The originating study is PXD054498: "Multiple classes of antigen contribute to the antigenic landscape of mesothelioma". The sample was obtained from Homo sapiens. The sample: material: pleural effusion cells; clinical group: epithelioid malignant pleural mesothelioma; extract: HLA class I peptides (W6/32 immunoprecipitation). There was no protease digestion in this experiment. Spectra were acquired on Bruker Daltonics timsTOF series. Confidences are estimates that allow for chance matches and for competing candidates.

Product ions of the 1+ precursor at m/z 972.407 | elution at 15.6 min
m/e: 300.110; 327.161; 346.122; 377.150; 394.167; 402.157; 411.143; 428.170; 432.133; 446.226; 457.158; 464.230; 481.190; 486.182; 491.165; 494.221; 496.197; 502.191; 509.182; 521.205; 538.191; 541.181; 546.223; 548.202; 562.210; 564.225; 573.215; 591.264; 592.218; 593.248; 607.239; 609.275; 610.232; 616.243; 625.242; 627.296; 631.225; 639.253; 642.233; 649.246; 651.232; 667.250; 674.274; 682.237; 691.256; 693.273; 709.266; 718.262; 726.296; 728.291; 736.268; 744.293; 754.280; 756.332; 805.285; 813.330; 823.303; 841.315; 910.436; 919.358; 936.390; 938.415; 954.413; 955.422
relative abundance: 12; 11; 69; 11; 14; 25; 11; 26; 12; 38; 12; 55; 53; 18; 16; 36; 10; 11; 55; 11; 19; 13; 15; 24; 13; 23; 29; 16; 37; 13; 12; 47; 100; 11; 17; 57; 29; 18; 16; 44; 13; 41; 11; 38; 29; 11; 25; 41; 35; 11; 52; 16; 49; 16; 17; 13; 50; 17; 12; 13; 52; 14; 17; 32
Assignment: SEEYTGSSL - 99%
Bond coverage: 7 of 8
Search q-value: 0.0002
Protein: DnaJ homolog subfamily B member 12 (DNAJB12, Q9NXW2)
Residues: 302-310
Taxon: Homo sapiens
Measured neutral mass: 971.400 Da
Stretches of unproven order: S1-E2
Matched peaks:
m/z 346.12: b3
m/z 464.23: y5
m/z 481.19: a4
m/z 509.18: b4
m/z 592.22: b5-H2O
m/z 609.28: y6-H2O
m/z 610.23: b5
m/z 627.30: y6
m/z 639.25: a6
m/z 649.25: b6-H2O
m/z 667.25: b6
m/z 726.30: a7
m/z 736.27: b7-H2O
m/z 754.28: b7
m/z 756.33: y7
m/z 823.30: b8-H2O
m/z 841.32: b8